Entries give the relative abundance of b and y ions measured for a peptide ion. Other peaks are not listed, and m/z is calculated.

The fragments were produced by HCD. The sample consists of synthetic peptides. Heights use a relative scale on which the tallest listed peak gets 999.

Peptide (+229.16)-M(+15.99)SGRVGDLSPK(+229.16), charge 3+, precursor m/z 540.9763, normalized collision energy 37
237.168|220 [y2++]
280.684|50 [y3++]
339.184|40 [b4++]
376.276|240 [y1+]
377.206|30 [b1+]
394.739|60 [y5++]
464.238|10 [b2+]
473.328|999 [y2+]
474.742|290 [b7++]
531.284|20 [b8++]
550.835|10 [y8++]
560.361|280 [y3+]
574.800|20 [b9++]
579.346|360 [y9++]
622.862|220 [y10++]
673.445|440 [y4+]
788.472|20 [y5+]
845.493|50 [y6+]
944.561|30 [y7+]

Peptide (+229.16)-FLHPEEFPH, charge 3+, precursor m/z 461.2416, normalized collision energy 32
156.077|370 [y1+]
253.130|450 [y2+]
314.194|90 [b3++]
362.721|20 [b4++]
377.239|370 [b1+]
378.172|400 [y6++]
400.198|50 [y3+]
427.242|180 [b5++]
490.323|999 [b2+]
491.763|470 [b6++]
529.241|90 [y4+]
565.298|160 [b7++]
613.824|30 [b8++]
627.382|619 [b3+]
658.283|180 [y5+]
755.336|140 [y6+]
853.477|10 [b5+]
982.520|20 [b6+]

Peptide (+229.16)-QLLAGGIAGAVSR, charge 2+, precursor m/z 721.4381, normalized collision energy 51
175.119|390 [y1+]
262.151|90 [y2+]
358.229|999 [b1+]
361.219|30 [y3+]
432.257|20 [y4+]
471.313|470 [b2+]
489.278|50 [y5+]
560.315|40 [y6+]
584.397|280 [b3+]
655.434|140 [b4+]
712.456|140 [b5+]
730.421|20 [y8+]
769.477|400 [b6+]
787.442|30 [y9+]
858.479|30 [y10+]
882.561|50 [b7+]
953.598|20 [b8+]
971.563|20 [y11+]
1084.647|20 [y12+]

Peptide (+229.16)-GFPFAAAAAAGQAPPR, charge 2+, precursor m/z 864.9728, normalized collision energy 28
175.119|120 [y1+]
272.172|40 [y2+]
287.192|500 [b1+]
369.224|270 [y3+]
434.260|979 [b2+]
440.262|60 [y4+]
531.313|50 [b3+]
568.320|20 [y5+]
625.342|80 [y6+]
648.346|10 [y14++]
678.381|170 [b4+]
696.379|80 [y7+]
721.881|20 [y15++]
749.418|210 [b5+]
767.416|120 [y8+]
820.456|190 [b6+]
838.453|180 [y9+]
891.493|150 [b7+]
909.490|230 [y10+]
962.530|140 [b8+]
980.527|270 [y11+]
1033.567|100 [b9+]
1051.564|220 [y12+]
1104.604|70 [b10+]
1161.625|50 [b11+]
1198.633|140 [y13+]
1289.684|100 [b12+]
1295.686|999 [y14+]
1360.721|140 [b13+]
1442.754|90 [y15+]

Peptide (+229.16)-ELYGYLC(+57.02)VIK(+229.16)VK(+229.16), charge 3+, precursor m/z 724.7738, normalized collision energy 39
359.213|689 [b1+]
376.276|999 [y1+]
416.805|120 [y3++]
472.297|440 [b2+]
473.347|210 [y4++]
475.344|450 [y2+]
522.881|100 [y5++]
602.896|170 [y6++]
635.360|220 [b3+]
659.438|130 [y7++]
692.382|350 [b4+]
740.970|70 [y8++]
769.481|250 [y9++]
832.602|280 [y3+]
849.489|250 [b10++]
851.012|250 [y10++]
855.445|400 [b5+]
899.023|90 [b11++]
907.554|160 [y11++]
945.686|180 [y4+]
968.529|160 [b6+]
1044.755|60 [y5+]
1128.560|90 [b7+]
1204.785|80 [y6+]
1227.628|70 [b8+]
1317.869|40 [y7+]
1340.712|50 [b9+]

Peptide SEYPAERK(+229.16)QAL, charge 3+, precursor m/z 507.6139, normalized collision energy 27
217.082|230 [b2+]
380.145|40 [b3+]
522.822|50 [y7++]
571.348|999 [y8++]
652.880|609 [y9++]
717.401|20 [y10++]

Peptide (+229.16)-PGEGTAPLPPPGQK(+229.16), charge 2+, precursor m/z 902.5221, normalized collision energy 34
376.276|150 [y1+]
384.244|40 [b2+]
504.334|50 [y2+]
513.287|150 [b3+]
561.356|40 [y3+]
570.308|60 [b4+]
658.409|240 [y4+]
671.356|210 [b5+]
742.393|450 [b6+]
755.461|400 [y5+]
839.446|100 [b7+]
852.514|999 [y6+]
952.530|549 [b8+]
965.598|20 [y7+]
1049.583|30 [b9+]
1062.651|120 [y8+]
1133.688|30 [y9+]
1291.757|20 [y11+]

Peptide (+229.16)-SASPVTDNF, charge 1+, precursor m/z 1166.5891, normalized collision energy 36
280.129|50 [y2+]
317.202|450 [b1+]
388.239|609 [b2+]
475.271|999 [b3+]
496.204|10 [y4+]
572.324|80 [b4+]
671.393|260 [b5+]
692.325|40 [y6+]
772.440|70 [b6+]
887.467|280 [b7+]
1001.510|50 [b8+]

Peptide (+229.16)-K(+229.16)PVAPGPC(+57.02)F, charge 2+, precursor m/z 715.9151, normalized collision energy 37
166.086|20 [y1+]
326.117|200 [y2+]
423.170|500 [y3+]
427.797|549 [b4++]
476.323|90 [b5++]
480.191|170 [y4+]
504.834|450 [b6++]
577.244|669 [y5+]
587.428|999 [b1+]
633.376|90 [b8++]
648.281|110 [y6+]
684.481|100 [b2+]
783.549|509 [b3+]
844.402|50 [y8+]
854.586|759 [b4+]
951.639|10 [b5+]
1008.661|210 [b6+]